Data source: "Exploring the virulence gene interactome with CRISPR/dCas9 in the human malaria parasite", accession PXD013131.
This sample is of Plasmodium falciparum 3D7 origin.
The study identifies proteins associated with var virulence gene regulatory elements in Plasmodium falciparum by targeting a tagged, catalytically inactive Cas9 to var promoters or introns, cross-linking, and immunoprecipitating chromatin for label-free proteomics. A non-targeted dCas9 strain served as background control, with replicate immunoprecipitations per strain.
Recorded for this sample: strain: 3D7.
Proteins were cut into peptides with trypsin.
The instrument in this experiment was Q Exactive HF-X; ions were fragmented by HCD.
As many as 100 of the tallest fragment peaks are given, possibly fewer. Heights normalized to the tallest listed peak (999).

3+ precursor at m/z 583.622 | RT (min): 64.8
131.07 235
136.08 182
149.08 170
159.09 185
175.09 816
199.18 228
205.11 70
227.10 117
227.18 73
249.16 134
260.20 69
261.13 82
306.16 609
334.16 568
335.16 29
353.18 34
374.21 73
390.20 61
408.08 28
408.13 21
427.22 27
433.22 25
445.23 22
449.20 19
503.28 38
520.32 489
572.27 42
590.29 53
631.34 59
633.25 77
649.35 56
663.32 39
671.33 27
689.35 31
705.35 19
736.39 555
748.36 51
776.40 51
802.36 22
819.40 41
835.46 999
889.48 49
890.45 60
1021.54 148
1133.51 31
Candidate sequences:
1. LIPEYNEAANMLNEK | strong
Mods: none
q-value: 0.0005
From protein: Protein disulfide-isomerase (PF3D7_0827900, C0H4Y6)
Protein positions: 66-80
Precursor neutral mass: 1747.844 Da
Labelled peaks:
mz,ion
136.08,immonium Y
199.18,a_2
227.18,b_2
390.20,y_3
503.28,y_4
748.36,y_6
819.40,y_7
890.45,y_8
1133.51,y_10